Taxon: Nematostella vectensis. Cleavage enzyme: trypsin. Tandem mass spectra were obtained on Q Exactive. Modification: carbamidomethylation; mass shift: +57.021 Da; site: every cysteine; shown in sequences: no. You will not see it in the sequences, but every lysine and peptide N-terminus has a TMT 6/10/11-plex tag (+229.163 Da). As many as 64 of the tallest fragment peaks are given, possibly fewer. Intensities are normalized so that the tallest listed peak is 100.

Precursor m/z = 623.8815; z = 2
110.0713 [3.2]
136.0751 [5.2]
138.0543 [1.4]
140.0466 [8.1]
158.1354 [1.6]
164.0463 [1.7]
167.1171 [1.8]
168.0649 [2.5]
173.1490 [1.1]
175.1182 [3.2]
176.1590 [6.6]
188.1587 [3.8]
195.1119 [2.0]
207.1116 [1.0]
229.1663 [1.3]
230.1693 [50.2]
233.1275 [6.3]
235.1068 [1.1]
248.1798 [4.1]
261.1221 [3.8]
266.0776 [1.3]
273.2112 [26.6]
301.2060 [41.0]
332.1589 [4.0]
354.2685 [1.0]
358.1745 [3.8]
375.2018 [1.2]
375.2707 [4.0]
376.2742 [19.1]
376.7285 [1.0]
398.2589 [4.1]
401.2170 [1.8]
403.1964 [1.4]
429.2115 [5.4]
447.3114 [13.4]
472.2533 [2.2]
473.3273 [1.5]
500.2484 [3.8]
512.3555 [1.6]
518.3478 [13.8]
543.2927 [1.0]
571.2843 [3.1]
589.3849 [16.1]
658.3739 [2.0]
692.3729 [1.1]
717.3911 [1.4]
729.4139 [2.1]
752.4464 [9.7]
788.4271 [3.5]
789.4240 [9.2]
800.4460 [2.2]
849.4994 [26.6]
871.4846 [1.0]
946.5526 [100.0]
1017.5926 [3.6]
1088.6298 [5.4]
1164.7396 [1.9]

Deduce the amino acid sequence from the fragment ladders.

In neutral form, the 2+ precursor at m/z 623.8815 has a mass of 1245.748 Da.

y series, C-terminal residue first, counted from water plus a proton (19.018):
y1 376.2742: +357.2564 = K(+229.16)
y2 447.3114: +71.0372 = A
y3 518.3478: +71.0364 = A
y4 589.3849: +71.0371 = A
y5 752.4464: +163.0615 = Y
y6 849.4994: +97.0530 = P
y7 946.5526: +97.0532 = P
Difference between MH+ and the last y ion: 300.20 = A with the terminal +229.16

Stepping through the b ions from the N-terminus, beginning from a proton (1.007):
b1 301.2060: +300.1987 = A with the terminal +229.16
b2 398.2589: +97.0529 = P
b4 658.3739: +260.1150 = a gap that may be L/I + M(+15.99), or P + Y (this step gives no order)
b5 729.4139: +71.0400 = A
b6 800.4460: +71.0321 = A
b7 871.4846: +71.0386 = A
Gap between the last b ion and the whole peptide (MH+, less water): 357.26 = K(+229.16)

The peptide in the match is APPYAAAK, at 1245.749 Da by calculation.

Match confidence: 99%
Ions assigned:
* 376.2742 = y1
* 447.3114 = y2
* 518.3478 = y3
* 589.3849 = y4
* 752.4464 = y5
* 376.7285 = y5 2+
* 849.4994 = y6
* 946.5526 = y7
* 301.2060 = b1
* 398.2589 = b2
* 658.3739 = b4
* 729.4139 = b5
* 800.4460 = b6
* 871.4846 = b7
* 273.2112 = a1
* 167.1171 = internal-PP-CO
* 195.1119 = internal-PP
* 207.1116 = internal-YA-CO
* 233.1275 = internal-PY-CO
* 235.1068 = internal-YA
* 261.1221 = internal-PY
* 332.1589 = internal-PYA
* 358.1745 = internal-PPY
* 403.1964 = internal-PYAA
* 429.2115 = internal-PPYA
* 500.2484 = internal-PPYAA
* 571.2843 = internal-PPYAAA
* 136.0751 = Y immonium
* 230.1693 = intact tag